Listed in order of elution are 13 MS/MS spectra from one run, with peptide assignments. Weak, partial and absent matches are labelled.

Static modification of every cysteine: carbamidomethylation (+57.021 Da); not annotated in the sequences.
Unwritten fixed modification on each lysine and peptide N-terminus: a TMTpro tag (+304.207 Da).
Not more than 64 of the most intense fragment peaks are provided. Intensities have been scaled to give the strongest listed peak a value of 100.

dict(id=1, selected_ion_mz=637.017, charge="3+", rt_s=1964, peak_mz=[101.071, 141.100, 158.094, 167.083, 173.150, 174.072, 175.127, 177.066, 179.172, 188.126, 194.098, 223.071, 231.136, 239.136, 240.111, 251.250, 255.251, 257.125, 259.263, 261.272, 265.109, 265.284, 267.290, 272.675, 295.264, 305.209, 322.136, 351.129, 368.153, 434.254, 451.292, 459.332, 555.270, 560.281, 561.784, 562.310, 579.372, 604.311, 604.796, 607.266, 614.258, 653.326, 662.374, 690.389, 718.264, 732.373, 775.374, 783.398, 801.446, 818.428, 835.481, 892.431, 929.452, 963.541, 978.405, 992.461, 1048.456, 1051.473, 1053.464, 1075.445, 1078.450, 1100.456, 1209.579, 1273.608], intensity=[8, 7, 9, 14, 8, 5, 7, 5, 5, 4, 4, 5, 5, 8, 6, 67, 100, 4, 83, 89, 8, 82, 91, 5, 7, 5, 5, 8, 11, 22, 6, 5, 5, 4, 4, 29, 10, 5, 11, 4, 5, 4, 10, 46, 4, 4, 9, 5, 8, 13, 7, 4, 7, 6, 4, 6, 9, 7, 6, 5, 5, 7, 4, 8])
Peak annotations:
  579.372 y2
  835.481 y4
  963.541 y5
  434.254 b1
  562.310 b2
  818.428 b4
  929.452 b5-NH3
  662.374 a3
  101.071 immonium Q
  305.209 tag ion
Possible sequences:
#1 EQQQQQQQQK: 90%

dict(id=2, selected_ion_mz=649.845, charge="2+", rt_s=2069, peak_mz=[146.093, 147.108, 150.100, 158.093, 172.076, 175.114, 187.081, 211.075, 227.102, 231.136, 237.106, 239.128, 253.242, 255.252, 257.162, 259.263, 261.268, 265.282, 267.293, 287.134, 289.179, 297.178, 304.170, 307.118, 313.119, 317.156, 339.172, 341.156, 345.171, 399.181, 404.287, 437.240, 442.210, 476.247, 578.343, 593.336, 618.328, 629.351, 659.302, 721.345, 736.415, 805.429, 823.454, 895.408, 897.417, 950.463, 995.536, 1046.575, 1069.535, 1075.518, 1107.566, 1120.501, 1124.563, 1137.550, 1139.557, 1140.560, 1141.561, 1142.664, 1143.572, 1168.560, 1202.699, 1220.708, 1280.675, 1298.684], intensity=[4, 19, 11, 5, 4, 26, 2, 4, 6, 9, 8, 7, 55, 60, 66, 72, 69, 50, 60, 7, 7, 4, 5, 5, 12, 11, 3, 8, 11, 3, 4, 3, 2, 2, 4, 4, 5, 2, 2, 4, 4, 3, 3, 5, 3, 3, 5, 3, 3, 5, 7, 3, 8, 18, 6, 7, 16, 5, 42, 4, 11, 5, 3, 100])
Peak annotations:
  476.247 y4
  721.345 y7
  895.408 y9
  404.287 b1
  578.343 b3
  736.415 b5
  823.454 b6
  995.536 b8
  1124.563 b9
  158.093 y1-NH3
  287.134 y2-NH3
  805.429 b6-H2O
  1298.684 parent
Possible sequences:
#1 VSSASSTAER: 90%

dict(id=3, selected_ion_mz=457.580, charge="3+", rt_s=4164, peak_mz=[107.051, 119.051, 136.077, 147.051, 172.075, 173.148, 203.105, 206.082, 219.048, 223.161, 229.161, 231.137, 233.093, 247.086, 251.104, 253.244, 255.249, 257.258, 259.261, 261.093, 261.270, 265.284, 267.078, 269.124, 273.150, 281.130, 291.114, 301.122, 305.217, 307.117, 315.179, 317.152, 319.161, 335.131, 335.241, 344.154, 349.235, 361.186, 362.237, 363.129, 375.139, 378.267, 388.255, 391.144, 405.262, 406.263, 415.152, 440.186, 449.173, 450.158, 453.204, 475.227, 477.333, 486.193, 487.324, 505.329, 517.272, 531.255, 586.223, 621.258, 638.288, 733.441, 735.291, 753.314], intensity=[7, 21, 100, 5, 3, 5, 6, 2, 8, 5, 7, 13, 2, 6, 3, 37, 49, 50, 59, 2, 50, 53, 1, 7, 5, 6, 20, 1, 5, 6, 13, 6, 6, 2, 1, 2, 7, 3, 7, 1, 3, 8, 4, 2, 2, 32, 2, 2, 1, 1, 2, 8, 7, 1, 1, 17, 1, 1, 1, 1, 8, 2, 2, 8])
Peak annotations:
  361.186 y3
  475.227 y4
  638.288 y5
  753.314 y6
  406.263 b1
  505.329 b2
  733.441 b4
  344.154 y3-NH3
  621.258 y5-NH3
  487.324 b2-H2O
  378.267 a1
  477.333 a2
  450.158 internal DYNG
  136.077 immonium Y
  305.217 tag ion
Possible sequences:
#1 TVIDYNGER: 99%

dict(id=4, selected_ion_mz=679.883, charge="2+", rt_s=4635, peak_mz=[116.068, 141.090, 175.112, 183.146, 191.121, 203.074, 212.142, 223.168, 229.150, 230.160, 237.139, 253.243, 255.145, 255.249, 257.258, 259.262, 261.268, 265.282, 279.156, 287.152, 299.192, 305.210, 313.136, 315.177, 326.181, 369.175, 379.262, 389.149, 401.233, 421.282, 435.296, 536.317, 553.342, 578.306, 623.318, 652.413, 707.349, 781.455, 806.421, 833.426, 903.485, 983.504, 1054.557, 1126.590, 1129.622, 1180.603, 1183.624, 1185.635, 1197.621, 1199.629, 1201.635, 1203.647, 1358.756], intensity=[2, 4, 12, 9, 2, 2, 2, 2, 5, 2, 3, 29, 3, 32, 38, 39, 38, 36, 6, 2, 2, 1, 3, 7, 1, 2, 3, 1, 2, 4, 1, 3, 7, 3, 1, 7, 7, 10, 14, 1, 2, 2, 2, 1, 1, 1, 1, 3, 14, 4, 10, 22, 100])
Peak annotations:
  553.342 y5
  652.413 y6
  781.455 y7
  983.504 y9
  578.306 b3
  707.349 b4
  806.421 b5
  903.485 b6
  255.145 y2-NH3
  326.181 y3-NH3
  536.317 y5-NH3
  435.296 a2
  1358.756 parent
Possible sequences:
#1 ASDEVPLAPR: 90%

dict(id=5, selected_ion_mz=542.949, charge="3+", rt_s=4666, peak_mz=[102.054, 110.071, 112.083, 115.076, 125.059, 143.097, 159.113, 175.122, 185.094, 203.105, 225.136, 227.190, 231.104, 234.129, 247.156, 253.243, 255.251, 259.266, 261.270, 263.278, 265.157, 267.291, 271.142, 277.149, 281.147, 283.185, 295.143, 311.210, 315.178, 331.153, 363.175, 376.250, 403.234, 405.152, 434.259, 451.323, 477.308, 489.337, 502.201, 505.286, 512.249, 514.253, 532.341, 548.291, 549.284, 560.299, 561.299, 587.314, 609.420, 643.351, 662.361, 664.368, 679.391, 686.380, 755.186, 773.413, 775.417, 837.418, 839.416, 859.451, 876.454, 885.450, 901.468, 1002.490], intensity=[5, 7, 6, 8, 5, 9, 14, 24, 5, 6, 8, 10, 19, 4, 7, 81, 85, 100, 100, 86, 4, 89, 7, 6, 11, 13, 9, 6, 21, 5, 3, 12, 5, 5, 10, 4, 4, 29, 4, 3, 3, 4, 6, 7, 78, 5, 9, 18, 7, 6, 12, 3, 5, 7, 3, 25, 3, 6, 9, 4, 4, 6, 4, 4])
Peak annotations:
  175.122 y1
  403.234 y3
  837.418 y7
  434.259 b1
  549.284 b2
  662.361 b3
  587.314 y5-CH4SO
  773.413 b4-NH3
  859.451 b5-H2O
  102.054 immonium E
Possible sequences:
#1 EDIQSVM[Oxidation]TEVR: 95%

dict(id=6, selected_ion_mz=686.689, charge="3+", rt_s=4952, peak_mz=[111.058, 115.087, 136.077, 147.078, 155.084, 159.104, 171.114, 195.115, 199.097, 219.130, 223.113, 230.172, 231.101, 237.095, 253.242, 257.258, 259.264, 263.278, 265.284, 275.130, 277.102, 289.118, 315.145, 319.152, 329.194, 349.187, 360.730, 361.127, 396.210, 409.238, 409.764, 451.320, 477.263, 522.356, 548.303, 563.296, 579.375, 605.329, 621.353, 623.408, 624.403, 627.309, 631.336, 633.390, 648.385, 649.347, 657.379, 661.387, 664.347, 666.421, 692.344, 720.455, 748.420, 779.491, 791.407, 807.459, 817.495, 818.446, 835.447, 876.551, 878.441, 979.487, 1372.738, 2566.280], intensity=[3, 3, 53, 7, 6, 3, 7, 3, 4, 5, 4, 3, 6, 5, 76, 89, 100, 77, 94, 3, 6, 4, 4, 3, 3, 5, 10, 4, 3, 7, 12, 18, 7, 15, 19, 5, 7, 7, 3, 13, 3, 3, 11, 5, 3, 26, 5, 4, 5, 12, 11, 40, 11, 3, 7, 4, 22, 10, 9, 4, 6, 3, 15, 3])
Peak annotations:
  451.320 y1
  579.375 y2
  666.421 y3
  779.491 y4
  876.551 y5
  563.296 b2
  692.344 b3
  791.407 b4
  878.441 b5
  664.347 a3
Possible sequences:
#1 EEEVSCSGPLSQK: 90%
Probably mixed in: GDATVSYEDPPTAK, 3+, precursor 687.03. Ions: b2 477.263, y2 522.356, b3 548.303, y3 623.408, b4 649.347, y4 720.455, b5 748.420, b6 835.447

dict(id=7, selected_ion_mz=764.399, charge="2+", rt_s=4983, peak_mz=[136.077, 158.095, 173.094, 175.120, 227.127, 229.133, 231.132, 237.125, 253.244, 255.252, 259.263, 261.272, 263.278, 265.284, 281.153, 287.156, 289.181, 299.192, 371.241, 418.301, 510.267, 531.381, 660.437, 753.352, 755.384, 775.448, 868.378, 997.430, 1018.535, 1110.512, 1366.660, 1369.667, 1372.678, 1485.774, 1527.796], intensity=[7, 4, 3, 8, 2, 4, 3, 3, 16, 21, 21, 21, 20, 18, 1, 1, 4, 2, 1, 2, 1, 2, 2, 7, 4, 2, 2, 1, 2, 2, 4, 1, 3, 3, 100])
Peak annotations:
  175.120 y1
  510.267 y4
  753.352 y6
  868.378 y7
  997.430 y8
  1110.512 y9
  418.301 b1
  531.381 b2
  660.437 b3
  775.448 b4
  1018.535 b6
  158.095 y1-NH3
  229.133 y2-NH3
  755.384 parent-H2O(2+)
  1527.796 parent
  136.077 immonium Y
Possible sequences:
#1 LIEDNEYTAR: 70%
#2 IIEDNEYTAR: 30%
The sequence fits with Ile and with Leu.

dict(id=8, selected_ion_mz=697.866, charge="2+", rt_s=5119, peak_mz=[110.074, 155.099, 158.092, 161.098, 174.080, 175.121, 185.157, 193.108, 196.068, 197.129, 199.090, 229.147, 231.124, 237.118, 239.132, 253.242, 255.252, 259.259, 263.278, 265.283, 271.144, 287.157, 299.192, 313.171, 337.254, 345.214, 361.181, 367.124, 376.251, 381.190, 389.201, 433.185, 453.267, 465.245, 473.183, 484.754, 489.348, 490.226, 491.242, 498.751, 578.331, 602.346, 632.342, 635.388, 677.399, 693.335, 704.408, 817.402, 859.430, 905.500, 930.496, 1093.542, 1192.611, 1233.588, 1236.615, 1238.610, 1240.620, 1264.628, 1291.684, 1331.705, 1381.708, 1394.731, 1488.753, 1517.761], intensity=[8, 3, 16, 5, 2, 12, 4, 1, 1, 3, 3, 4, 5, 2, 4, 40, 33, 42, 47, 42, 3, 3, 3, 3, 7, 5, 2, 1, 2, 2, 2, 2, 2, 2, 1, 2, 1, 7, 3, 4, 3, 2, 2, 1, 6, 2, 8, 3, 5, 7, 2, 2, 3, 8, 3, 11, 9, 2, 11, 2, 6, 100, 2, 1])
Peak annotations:
  175.121 y1
  361.181 y3
  490.226 y4
  817.402 y7
  930.496 y8
  465.245 b1
  578.331 b2
  677.399 b3
  905.500 b5
  158.092 y1-NH3
  1394.731 parent
Possible sequences:
#1 CLVIDEADR: 90%

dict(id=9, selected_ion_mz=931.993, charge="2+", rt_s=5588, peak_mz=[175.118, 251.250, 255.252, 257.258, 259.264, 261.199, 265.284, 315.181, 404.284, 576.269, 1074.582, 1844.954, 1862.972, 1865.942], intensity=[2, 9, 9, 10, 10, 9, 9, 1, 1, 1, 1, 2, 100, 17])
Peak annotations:
  175.118 y1
  576.269 y5
  404.284 b1
  1862.972 parent
Possible sequences:
#1 VLGTSPEAIDSAENR: 60%
#2 anything else: 40%

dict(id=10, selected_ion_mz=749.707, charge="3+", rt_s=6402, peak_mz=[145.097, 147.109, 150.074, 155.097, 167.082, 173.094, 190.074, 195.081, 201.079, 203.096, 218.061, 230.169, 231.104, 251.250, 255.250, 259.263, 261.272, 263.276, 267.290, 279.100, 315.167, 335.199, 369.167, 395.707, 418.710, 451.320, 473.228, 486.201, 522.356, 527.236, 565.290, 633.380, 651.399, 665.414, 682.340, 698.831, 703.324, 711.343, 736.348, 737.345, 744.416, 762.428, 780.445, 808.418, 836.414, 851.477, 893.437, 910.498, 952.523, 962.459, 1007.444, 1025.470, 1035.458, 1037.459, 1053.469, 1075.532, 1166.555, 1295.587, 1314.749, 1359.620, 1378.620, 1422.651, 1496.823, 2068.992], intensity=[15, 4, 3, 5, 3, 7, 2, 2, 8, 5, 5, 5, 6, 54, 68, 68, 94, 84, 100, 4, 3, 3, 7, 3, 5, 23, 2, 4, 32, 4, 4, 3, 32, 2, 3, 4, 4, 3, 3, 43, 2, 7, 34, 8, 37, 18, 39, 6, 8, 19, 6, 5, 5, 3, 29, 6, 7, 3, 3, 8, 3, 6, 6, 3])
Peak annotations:
  451.320 y1
  522.356 y2
  651.399 y3
  780.445 y4
  851.477 y5
  952.523 y6
  565.290 b2
  737.345 b4
  836.414 b5
  893.437 b6
  1053.469 b7
  1166.555 b8
  1295.587 b9
  633.380 y3-H2O
  762.428 y4-H2O
  1035.458 b7-H2O
  1378.620 b10-H2O
  808.418 a5
  1025.470 a7
Possible sequences:
#1 MEDGVGCLETAEEAK: 99%

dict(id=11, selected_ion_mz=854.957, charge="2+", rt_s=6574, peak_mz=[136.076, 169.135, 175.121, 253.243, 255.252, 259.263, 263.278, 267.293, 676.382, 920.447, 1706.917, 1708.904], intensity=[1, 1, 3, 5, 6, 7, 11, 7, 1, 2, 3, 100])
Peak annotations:
  175.121 y1
  920.447 y8
  676.382 b3
  1708.904 parent
  136.076 immonium Y
Possible sequences:
#1 EEIIPVAAEYDR: 90%

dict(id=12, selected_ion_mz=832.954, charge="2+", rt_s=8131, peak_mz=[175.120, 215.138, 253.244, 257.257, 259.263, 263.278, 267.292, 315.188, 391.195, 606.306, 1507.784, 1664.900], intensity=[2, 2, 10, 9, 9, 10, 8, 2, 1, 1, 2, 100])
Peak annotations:
  175.120 y1
  391.195 y3
  606.306 b3
  1664.900 parent
Possible sequences:
#1 EGDVLTLLESER: 90%

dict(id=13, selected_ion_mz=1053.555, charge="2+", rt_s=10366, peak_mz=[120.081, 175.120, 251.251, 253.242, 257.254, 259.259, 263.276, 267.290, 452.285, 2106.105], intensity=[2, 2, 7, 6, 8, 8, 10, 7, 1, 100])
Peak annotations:
  175.120 y1
  452.285 b1
  2106.105 parent
  120.081 immonium F
Possible sequences:
#1 FGVEQGVDMVFASFIR: 60%
#2 anything else: 40%

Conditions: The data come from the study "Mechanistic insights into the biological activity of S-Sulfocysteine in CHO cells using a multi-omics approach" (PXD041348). This sample is of Cricetulus griseus origin. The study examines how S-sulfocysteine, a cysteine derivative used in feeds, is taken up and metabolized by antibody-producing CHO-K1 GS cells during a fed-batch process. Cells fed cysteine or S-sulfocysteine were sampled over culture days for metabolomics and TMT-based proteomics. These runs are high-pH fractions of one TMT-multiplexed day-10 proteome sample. Protein digestion was performed with trypsin. Which instrument? timsTOF Pro.